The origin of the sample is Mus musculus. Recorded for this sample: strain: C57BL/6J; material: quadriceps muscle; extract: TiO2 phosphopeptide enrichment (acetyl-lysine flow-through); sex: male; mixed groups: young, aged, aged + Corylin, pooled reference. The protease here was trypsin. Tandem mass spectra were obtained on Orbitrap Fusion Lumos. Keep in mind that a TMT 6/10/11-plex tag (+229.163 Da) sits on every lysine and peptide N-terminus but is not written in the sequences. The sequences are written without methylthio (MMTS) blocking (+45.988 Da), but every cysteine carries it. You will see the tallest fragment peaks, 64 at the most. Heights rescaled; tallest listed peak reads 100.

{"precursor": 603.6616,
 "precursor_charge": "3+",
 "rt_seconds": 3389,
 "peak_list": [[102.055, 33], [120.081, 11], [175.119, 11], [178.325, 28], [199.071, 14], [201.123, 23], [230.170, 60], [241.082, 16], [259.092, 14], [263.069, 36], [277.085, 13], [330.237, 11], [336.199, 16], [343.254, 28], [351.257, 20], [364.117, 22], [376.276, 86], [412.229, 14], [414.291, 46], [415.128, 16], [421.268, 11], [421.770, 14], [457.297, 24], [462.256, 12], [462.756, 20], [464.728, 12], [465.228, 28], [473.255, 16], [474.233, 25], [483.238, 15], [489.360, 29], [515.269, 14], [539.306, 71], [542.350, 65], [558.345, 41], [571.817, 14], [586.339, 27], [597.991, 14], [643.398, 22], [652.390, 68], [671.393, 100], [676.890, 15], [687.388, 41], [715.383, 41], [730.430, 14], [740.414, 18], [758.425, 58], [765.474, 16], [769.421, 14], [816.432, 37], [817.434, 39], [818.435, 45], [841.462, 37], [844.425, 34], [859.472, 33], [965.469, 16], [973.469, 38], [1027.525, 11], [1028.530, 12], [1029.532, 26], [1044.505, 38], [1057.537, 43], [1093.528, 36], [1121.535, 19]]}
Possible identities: {"ENLEEEAIIM(+31.99)K": "90%"}
Modified residues: dioxidation on M10
Calculated mass: 1807.9643 Da
Precursor mass error: -0.7 ppm
Explained intensity: 38%
Bonds covered: 9 of 10
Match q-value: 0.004
Protein's organism: Mus musculus
Observed mass: 1807.963 Da
Peak annotations: 102.055 Imm-E, 230.170 tag ion, 376.276 y1, 473.255 b2, 539.306 y2, 558.345 a3, 586.339 b3, 597.991 prec-17^3, 652.390 y3, 687.388 a4, 715.383 b4, 765.474 y4, 816.432 a5, 817.434 a5 iso1, 844.425 b5, 973.469 b6, 1044.505 b7